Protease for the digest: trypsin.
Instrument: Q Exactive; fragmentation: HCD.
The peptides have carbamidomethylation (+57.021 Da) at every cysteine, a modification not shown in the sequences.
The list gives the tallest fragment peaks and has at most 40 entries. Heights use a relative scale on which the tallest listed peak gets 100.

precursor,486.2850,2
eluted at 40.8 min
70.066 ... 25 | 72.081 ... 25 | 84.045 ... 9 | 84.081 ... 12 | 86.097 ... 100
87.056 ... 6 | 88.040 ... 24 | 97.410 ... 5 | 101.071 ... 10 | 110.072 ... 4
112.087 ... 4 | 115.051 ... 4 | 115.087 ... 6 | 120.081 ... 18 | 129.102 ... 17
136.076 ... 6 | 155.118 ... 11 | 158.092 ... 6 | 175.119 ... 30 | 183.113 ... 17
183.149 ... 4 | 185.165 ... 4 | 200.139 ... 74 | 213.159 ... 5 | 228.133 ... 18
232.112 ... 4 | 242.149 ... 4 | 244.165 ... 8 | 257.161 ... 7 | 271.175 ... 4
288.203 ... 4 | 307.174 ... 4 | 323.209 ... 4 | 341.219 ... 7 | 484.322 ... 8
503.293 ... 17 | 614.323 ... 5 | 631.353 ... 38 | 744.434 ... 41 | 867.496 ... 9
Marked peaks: 84.045 imm. Q-NH3, 86.097 imm. L/I, 87.056 a1, 101.071 imm. Q, 112.087 imm. R-NH3, 158.092 y1-NH3, 175.119 y1, 200.139 a2, 228.133 b2, 242.149 int LQ, 271.175 y2-NH3, 288.203 y2, 307.174 y5-H2O^2, 323.209 b3-H2O, 341.219 b3, 503.293 y4, 614.323 y5-NH3, 631.353 y5, 744.434 y6
Leading candidate: NLLQTNIR
Match confidence: 99%
Precursor error: -0.5 ppm | Explained intensity: 63% | Cleavages seen: 5 of 7 | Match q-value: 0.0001 | Precursor neutral mass: 970.555 Da